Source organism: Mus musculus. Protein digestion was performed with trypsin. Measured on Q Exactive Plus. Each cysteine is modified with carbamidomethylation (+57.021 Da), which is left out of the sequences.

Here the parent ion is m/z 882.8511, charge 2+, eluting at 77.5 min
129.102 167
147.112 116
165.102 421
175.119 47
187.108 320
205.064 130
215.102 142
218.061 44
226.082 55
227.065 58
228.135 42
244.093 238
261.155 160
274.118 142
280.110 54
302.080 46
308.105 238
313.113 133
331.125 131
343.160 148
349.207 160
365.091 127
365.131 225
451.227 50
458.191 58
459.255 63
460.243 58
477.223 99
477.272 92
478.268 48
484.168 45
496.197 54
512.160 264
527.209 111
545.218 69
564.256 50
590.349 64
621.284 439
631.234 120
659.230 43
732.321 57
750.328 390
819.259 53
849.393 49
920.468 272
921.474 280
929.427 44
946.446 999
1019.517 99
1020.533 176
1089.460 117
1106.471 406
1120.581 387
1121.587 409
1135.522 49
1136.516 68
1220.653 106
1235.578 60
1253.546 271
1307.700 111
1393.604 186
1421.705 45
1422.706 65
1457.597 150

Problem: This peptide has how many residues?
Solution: Residues: 15.

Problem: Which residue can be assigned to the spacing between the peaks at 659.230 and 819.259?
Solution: The step is 160.029; cysteine (C) with carbamidomethylation has residue mass 160.031 and matches it.

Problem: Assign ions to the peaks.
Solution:
147.112  y1
261.155  y2
477.223  y4
564.256  y5
621.284  y6
750.328  y7
849.393  y8
946.446  y9
1106.471  y10
1253.546  y11
1457.597  y13
308.105  b2
365.131  b3
512.160  b4
659.230  b5
819.259  b6
129.102  y1-H2O
732.321  y7-H2O
929.427  y9-NH3
1089.460  y10-NH3
1393.604  y13-CH4SO
280.110  a2
484.168  a4
631.234  a5
205.064  int GM[Oxidation]
218.061  int CG
226.082  int EN-H2O
244.093  int EN
313.113  int SEN-H2O
331.125  int SEN
365.091  int CGM[Oxidation]

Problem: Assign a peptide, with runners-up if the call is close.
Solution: FCGM[Oxidation]FCPVEGSSENK, 99%

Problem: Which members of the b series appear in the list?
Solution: b2, b3, b4, b5 and b6.

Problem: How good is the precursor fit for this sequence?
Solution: Calculation gives m/z 882.8549, hence an error of -4.4 ppm.